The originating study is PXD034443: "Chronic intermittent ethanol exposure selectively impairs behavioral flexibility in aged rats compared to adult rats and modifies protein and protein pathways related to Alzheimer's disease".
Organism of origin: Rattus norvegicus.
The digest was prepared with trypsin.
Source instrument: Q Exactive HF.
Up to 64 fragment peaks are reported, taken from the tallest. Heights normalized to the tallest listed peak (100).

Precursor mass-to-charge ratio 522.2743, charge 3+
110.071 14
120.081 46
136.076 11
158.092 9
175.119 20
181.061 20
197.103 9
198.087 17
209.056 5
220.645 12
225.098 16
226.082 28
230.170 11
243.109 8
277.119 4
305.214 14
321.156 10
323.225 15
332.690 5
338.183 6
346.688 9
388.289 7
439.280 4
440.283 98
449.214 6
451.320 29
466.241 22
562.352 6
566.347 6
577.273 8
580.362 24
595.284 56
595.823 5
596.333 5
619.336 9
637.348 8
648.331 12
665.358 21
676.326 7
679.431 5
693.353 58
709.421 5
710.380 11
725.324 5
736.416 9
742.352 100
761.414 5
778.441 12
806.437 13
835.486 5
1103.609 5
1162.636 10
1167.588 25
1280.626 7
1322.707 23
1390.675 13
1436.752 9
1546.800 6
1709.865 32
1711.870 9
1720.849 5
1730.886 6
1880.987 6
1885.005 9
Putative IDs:
- (tmtpro)-QNYLFEQYR, confident, 99%
Elemental formula: C66[13C]7H106N16[15N]2O20
Calculated mass: 1563.8006 Da
Precursor mass error: +0.3 ppm
Neutral mass: 1563.801 Da
Stretches of unproven order: Q1-Y3
Interpreted peaks: [(120.081, "imm F"), (136.076, "imm Y"), (158.092, "y1-NH3"), (175.119, "y1"), (305.214, "whole tag"), (321.156, "y2-NH3"), (338.183, "y2"), (449.214, "y3-NH3"), (466.241, "y3"), (577.273, "y4-H2O"), (595.284, "y4"), (693.353, "b3-NH3"), (710.380, "b3"), (725.324, "y5-NH3"), (742.352, "y5"), (806.437, "b4-NH3")]